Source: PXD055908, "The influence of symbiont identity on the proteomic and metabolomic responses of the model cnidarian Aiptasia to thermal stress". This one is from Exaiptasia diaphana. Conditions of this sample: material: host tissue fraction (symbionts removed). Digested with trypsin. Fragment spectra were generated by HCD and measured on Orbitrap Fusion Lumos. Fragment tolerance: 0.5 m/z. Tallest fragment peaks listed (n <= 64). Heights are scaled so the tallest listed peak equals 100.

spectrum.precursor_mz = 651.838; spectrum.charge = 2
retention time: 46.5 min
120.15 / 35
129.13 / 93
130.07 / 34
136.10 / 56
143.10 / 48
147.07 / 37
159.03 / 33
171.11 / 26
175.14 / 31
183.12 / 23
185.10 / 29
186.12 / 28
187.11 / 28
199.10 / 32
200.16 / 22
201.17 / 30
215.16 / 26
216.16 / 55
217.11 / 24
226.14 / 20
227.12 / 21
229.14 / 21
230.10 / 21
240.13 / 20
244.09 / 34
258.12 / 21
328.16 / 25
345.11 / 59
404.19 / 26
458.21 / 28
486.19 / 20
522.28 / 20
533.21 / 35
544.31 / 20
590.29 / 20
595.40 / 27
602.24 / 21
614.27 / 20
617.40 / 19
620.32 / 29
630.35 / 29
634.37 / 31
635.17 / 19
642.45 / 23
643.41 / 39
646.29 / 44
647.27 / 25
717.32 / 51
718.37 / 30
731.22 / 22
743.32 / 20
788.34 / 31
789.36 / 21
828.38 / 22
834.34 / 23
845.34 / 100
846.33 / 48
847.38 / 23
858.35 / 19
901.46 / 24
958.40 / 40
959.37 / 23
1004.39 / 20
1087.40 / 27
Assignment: TNEIQAIE[Carbamidomethyl]TAR
Assignment confidence: low, 45%
Other possibilities: none of these - low, 55%
Neutral mass: 1301.661 Da
Marked peaks:
120.15 / 35 = n/a
129.13 / 93 = n/a
130.07 / 34 = n/a
136.10 / 56 = n/a
143.10 / 48 = n/a
147.07 / 37 = n/a
159.03 / 33 = n/a
171.11 / 26 = n/a
175.14 / 31 = y(1)
183.12 / 23 = n/a
185.10 / 29 = n/a
186.12 / 28 = n/a
187.11 / 28 = n/a
199.10 / 32 = b(2)-NH3
200.16 / 22 = n/a
201.17 / 30 = n/a
215.16 / 26 = n/a
216.16 / 55 = b(2)
217.11 / 24 = n/a
226.14 / 20 = n/a
227.12 / 21 = n/a
229.14 / 21 = n/a
230.10 / 21 = n/a
240.13 / 20 = n/a
244.09 / 34 = n/a
258.12 / 21 = n/a
328.16 / 25 = b(3)-NH3
345.11 / 59 = b(3)
404.19 / 26 = n/a
458.21 / 28 = b(4)
486.19 / 20 = n/a
522.28 / 20 = n/a
533.21 / 35 = y(4)
544.31 / 20 = y(9)++
590.29 / 20 = n/a
595.40 / 27 = n/a
602.24 / 21 = n/a
614.27 / 20 = n/a
617.40 / 19 = n/a
620.32 / 29 = n/a
630.35 / 29 = n/a
634.37 / 31 = n/a
635.17 / 19 = n/a
642.45 / 23 = n/a
643.41 / 39 = n/a
646.29 / 44 = y(5)
647.27 / 25 = n/a
717.32 / 51 = y(6)
718.37 / 30 = y(6) M+1
731.22 / 22 = n/a
743.32 / 20 = n/a
788.34 / 31 = n/a
789.36 / 21 = n/a
828.38 / 22 = y(7)-NH3
834.34 / 23 = n/a
845.34 / 100 = y(7)
846.33 / 48 = y(7) M+1
847.38 / 23 = n/a
858.35 / 19 = n/a
901.46 / 24 = n/a
958.40 / 40 = y(8)
959.37 / 23 = y(8) M+1
1004.39 / 20 = n/a
1087.40 / 27 = y(9)